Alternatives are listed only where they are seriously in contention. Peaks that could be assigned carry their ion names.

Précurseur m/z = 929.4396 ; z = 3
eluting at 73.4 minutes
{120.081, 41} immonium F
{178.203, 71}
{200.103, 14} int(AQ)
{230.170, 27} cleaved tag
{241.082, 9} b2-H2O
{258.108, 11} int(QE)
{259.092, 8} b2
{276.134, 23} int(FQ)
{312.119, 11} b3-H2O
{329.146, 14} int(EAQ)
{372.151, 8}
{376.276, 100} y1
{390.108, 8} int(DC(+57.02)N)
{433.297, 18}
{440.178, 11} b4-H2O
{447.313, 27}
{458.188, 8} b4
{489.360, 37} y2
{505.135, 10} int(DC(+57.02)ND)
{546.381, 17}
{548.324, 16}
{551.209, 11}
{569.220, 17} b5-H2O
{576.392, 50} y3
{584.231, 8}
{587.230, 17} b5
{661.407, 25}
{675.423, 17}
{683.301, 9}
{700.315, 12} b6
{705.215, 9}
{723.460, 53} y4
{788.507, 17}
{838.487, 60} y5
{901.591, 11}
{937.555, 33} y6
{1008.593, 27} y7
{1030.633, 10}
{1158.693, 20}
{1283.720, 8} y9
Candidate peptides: {"EEAQEIDC(+57.02)NDEAVFQAVDFSLK(+229.16)": "99%"}
Mods: carbamidomethylation on C8 and a TMT 6/10/11-plex tag on K22; Chemical formula: C117[13C]4H185N28[15N]O44S; Share of listed intensity explained: 67%; Cleavages seen: 12 of 21

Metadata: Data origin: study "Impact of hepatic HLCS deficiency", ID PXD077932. The sample comes from Mus musculus. Enzyme used for proteolysis: trypsin. Instrument used: Orbitrap Fusion Lumos. Fragmentation used: HCD.